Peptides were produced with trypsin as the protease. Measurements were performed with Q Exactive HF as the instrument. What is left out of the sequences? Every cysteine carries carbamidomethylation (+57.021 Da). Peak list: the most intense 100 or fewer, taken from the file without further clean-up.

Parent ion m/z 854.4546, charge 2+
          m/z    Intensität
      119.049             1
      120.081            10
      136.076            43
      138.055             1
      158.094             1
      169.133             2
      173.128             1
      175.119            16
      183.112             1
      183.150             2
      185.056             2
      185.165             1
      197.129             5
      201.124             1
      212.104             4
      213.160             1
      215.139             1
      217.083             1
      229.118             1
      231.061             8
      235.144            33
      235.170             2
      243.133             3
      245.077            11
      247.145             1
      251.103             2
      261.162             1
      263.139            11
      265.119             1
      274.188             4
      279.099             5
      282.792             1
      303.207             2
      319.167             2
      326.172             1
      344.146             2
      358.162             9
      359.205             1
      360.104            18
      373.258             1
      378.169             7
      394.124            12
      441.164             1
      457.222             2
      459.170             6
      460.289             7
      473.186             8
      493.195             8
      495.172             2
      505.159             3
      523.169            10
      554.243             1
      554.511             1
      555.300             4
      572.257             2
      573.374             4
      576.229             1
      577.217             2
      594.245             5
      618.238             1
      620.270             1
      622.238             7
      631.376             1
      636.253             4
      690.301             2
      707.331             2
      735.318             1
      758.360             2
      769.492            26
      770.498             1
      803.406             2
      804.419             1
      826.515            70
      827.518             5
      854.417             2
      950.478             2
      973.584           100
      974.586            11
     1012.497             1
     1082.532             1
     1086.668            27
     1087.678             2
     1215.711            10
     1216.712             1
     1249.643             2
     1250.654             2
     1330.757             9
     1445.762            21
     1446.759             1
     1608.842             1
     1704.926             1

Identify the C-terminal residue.
Arginine (R)

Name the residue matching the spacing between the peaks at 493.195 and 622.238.
Subtraction gives 129.043, which matches the residue mass of glutamate (E) (129.043).

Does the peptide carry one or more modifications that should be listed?
No, none to report.

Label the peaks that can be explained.
Imm-F 120.081
Imm-Y 136.076
y(1)-NH3+ 158.094
internal PV-CO 169.133
internal LS-CO 173.128
y(1)+ 175.119
internal LS-H2O 183.112
internal VL-CO 185.165
internal PV 197.129
internal LS 201.124
internal VL 213.160
internal EI-CO 215.139
internal DE-CO 217.083
internal DD 231.061
a(2)+ 235.144
internal EI 243.133
internal DE 245.077
internal YD-CO 251.103
internal IF 261.162
b(2)+ 263.139
y(2)+ 274.188
internal YD 279.099
internal DEI 358.162
internal DDE 360.104
y(3)+ 373.258
b(3)+ 378.169
internal YDD 394.124
y(4)+ 460.289
internal DDEI 473.186
b(4)+ 493.195
internal YDDE 523.169
y(5)+ 573.374
a(5)+ 594.245
b(5)+ 622.238
a(6)+ 707.331
b(6)+ 735.318
y(7)+ 769.492
y(7)+ M+1 770.498
y(8)+ 826.515
y(8)+ M+1 827.518
y(9)+ 973.584
y(9)+ M+1 974.586
y(10)+ 1086.668
y(10)+ M+1 1087.678
y(11)+ 1215.711
y(11)+ M+1 1216.712
y(12)+ 1330.757
y(13)+ 1445.762
y(13)+ M+1 1446.759
y(14)+ 1608.842

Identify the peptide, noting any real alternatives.
VYDDEIFGPVLSVVR, probability 99%